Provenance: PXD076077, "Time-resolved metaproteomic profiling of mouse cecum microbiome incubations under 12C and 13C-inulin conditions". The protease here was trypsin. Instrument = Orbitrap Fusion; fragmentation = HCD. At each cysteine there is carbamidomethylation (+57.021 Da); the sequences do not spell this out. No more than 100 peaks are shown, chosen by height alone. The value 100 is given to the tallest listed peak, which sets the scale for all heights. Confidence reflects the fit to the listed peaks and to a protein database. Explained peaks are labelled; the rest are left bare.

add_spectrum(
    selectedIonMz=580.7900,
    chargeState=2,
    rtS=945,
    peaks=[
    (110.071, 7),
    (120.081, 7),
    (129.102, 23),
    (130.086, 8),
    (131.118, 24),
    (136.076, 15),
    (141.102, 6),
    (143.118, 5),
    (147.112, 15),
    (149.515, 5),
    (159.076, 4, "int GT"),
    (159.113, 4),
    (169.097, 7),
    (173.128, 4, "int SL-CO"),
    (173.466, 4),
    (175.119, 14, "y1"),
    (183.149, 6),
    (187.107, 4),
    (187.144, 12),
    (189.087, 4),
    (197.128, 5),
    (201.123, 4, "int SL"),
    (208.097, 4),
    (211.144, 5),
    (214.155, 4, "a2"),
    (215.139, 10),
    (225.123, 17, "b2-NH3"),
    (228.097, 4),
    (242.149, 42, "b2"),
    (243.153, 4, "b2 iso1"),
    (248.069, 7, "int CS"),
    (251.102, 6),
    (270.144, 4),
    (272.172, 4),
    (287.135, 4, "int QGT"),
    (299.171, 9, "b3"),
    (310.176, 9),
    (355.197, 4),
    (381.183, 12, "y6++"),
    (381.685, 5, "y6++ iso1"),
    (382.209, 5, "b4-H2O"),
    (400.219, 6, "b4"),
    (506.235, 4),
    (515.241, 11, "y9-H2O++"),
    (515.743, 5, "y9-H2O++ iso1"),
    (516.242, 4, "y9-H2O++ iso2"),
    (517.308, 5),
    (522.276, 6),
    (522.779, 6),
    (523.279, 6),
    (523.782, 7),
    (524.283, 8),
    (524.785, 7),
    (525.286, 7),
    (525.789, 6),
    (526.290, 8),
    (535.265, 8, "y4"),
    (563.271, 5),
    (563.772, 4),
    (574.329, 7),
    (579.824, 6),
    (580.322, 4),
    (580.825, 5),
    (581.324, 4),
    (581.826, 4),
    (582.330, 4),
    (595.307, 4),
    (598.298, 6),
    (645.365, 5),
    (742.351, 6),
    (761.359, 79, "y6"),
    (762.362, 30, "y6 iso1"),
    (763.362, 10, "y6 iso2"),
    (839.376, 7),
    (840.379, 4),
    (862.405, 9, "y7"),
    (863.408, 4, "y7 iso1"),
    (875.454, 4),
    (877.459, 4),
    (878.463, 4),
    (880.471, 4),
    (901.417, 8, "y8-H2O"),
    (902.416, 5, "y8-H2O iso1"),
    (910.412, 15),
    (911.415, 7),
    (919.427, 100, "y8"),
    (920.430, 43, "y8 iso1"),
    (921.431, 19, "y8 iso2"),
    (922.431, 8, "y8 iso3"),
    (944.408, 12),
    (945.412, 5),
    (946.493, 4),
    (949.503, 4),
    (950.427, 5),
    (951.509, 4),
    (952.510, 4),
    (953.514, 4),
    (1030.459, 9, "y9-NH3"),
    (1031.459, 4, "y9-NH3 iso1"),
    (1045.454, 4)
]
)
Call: LQGTPECSLR - 0.99
Mods: only the fixed ones
Theoretical neutral mass: 1159.5656 Da
Intensity explained: 53%
Backbone bonds with an ion: 5 of 9
Precursor neutral mass: 1159.565 Da
Order not shown by the fragments: L1-Q2, P5-E6, C7-L9